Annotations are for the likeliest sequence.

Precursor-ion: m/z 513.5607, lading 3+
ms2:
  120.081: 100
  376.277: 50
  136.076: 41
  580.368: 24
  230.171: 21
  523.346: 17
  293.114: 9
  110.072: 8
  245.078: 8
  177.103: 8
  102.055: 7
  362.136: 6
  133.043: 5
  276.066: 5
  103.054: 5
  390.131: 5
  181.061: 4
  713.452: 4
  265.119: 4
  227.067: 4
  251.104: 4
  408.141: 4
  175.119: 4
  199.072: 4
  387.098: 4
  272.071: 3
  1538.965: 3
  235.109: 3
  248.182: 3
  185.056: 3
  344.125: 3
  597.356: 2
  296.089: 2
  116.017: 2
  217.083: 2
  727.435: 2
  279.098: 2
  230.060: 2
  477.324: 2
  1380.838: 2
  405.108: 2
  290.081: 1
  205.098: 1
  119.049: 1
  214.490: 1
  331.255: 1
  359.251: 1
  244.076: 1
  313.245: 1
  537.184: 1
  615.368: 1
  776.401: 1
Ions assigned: y1 (376.277), y2 (523.346), y3 (580.368), y4 (727.435), b2 (245.078), b3 (408.141), b4 (537.184), y1-NH3 (359.251), b2-H2O (227.067), b3-H2O (390.131), a1 (102.055), a2 (217.083), FG-CO internal (177.103), FG internal (205.098), DY-CO internal (251.104), YE-CO internal (265.119), EC(+57.02)-H2O internal (272.071), C(+57.02)D internal (276.066), DY internal (279.098), EC(+57.02) internal (290.081), YE internal (293.114), EC(+57.02)D-H2O internal (387.098), EC(+57.02)D internal (405.108), F immonium (120.081), C(cam) immonium (133.043), Y immonium (136.076), whole tag (230.171)
What it could be:
  EDYEC(+57.02)DFGFK(+229.16) (confidence 0.99)
PTMs: carbamidomethylation on C5 and a TMT 6/10/11-plex tag on K10 | Monoisotopic mass: 1537.6598 Da | Bonds covered: 7 of 9 | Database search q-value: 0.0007 | Protein: Sortilin-related receptor (SORL1, Q92673) | Position in protein: 680-689 | Organism: Homo sapiens | Observed mass: 1537.660 Da | Order not fixed by the main ion series: E1-D2, C5-D6

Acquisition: The sample comes from Homo sapiens. Sample details: strain: iPSC line with NKX2-1 GFP and SFTPC tdTomato reporters; material: iPSC-derived alveolar epithelial type 2 cells; genotype: doxycycline-inducible KRAS G12D in AAVS1; extract: whole proteome; tmt mix: doxycycline vs vehicle. The proteins had been digested by trypsin. Instrument | Q Exactive HF-X. Fragment m/z values are singly charged equivalents where a charge could be assigned, and as recorded otherwise.